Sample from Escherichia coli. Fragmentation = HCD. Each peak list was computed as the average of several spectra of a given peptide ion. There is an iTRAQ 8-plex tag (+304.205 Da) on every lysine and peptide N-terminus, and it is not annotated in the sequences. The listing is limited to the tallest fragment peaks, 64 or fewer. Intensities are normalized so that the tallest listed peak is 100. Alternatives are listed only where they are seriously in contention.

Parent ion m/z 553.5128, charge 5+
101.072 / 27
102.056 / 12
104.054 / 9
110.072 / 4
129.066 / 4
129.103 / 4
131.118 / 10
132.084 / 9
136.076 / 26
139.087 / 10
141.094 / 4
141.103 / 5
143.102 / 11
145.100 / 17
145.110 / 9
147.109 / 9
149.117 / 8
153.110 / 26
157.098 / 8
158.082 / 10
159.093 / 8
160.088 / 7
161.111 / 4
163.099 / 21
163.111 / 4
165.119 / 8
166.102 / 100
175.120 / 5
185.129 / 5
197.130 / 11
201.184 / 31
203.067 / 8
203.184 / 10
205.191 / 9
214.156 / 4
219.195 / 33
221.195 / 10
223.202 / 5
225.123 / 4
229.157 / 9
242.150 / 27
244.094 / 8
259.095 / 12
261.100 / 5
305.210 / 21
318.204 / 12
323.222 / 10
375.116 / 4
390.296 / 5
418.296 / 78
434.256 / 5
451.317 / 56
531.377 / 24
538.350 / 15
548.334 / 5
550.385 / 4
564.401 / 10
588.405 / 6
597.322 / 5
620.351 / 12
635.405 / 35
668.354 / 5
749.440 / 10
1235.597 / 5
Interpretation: LIGSDDQSDIALLQIQNPSK (90%)
Mods: only the fixed ones; Calculated mass: 2762.5275 Da; Explained intensity: 33%; Cleavages seen: 8 of 19; Protein match: Periplasmic pH-dependent serine endoprotease DegQ (degQ, P39099); Location: 131-150; Order taken from the database: S4-D9, I10-Q16
Fragment matches: 101.072 -> Imm-Q | 305.210 -> cleaved tag | 318.204 -> y(3)²⁺ | 375.116 -> int GSDD | 390.296 -> a(1) | 418.296 -> b(1) | 451.317 -> y(1) | 531.377 -> b(2) | 538.350 -> y(2) | 588.405 -> b(3) | 635.405 -> y(3) | 749.440 -> y(4) | 1235.597 -> b(9)